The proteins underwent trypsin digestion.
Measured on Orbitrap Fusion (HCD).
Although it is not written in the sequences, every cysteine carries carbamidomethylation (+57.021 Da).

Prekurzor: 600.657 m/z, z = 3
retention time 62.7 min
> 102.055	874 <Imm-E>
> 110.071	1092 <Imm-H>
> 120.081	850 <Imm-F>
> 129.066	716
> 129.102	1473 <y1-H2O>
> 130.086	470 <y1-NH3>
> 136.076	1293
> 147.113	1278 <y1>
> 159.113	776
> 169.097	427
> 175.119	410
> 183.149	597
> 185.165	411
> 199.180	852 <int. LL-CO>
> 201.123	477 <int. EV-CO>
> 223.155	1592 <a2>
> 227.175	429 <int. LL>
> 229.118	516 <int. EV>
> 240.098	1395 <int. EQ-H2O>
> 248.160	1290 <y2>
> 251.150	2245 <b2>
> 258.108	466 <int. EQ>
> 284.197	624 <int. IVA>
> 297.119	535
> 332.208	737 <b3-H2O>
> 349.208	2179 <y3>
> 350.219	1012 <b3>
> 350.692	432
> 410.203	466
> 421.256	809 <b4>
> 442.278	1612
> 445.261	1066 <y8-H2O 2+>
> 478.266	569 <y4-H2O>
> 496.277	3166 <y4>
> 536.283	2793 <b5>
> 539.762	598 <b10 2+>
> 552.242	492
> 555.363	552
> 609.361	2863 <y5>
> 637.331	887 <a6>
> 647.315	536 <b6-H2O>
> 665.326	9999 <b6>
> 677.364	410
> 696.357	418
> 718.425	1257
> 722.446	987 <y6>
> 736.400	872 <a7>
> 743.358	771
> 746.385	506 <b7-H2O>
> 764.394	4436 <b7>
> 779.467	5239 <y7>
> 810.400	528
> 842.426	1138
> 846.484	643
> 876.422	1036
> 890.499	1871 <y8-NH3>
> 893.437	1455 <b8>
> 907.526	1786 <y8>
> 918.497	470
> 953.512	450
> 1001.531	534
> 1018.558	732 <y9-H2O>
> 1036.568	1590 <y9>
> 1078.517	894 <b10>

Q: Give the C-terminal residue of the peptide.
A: Residue: lysine (K).

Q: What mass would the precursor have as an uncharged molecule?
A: Take the m/z, subtract 1.00728, multiply what remains by 3, and you get 1798.949 Da.

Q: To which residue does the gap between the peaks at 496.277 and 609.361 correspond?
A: Gap: 113.084 | Match: leucine or isoleucine (L/I) | Residue mass: 113.084

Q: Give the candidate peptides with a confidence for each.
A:
1. HIVADEVEQGLLFTTK [very strong, 99%]

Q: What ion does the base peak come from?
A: What appears at m/z 665.326 is b6, namely the first 6 residues (HIVADE), charge 1+.

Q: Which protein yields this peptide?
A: Transcriptional regulator (SMUL_2273, A0AA86APZ2, Sulfurospirillum multivorans), residues 247 to 262.

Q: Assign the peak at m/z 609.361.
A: The signal at m/z 609.361 is annotated y5: the last 5 residues (LFTTK), charge 1+.

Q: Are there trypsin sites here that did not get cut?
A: No missed sites.